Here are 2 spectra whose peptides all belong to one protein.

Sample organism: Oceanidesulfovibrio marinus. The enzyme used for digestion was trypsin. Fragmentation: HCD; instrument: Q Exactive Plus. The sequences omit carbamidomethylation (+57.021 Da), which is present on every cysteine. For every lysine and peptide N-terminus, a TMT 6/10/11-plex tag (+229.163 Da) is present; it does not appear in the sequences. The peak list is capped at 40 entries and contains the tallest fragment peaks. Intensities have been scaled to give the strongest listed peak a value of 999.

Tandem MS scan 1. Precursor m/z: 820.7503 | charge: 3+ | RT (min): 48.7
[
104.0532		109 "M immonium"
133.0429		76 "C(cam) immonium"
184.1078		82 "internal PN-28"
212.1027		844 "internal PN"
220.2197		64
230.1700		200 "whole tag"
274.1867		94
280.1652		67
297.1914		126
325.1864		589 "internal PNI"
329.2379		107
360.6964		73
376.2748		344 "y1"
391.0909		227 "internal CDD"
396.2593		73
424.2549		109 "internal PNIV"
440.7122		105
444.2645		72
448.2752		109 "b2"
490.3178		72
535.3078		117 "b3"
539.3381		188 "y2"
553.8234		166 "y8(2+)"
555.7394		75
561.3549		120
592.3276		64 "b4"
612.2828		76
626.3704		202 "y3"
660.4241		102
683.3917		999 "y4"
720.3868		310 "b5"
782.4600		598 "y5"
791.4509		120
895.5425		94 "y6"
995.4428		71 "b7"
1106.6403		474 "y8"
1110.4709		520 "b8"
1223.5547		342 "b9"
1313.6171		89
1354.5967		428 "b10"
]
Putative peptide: AFSGQCDDLMPNIVGSYK
P(correct): 99%

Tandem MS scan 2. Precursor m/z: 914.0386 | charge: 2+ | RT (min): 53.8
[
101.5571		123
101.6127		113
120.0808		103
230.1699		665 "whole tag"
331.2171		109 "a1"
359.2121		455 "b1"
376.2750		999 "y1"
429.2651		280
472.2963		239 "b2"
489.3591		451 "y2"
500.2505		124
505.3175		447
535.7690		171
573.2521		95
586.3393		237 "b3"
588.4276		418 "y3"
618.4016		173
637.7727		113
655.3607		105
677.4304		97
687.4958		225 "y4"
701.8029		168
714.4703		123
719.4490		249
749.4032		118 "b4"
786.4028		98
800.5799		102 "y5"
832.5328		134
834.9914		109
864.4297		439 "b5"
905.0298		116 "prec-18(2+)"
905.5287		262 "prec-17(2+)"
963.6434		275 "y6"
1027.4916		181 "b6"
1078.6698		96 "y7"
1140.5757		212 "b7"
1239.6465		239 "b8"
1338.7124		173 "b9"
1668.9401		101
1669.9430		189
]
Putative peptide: ELNYDYLVVLK
P(correct): 99%
Likely also present: AQPEMDDEEAGLASSFLTLEK (3+), giving b2 429.27, y2 505.32, y3 618.40, b4 655.36, y4 719.45, b5 786.40, y5 832.53

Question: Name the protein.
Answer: Phosphotransacetylase family protein (DQK91_02045, A0A6P1ZLQ5).

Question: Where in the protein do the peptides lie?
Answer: AFSGQCDDLMPNIVGSYK (85-102), ELNYDYLVVLK (149-159).

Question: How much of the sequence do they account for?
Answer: Of 354 residues, they cover 29 (8%).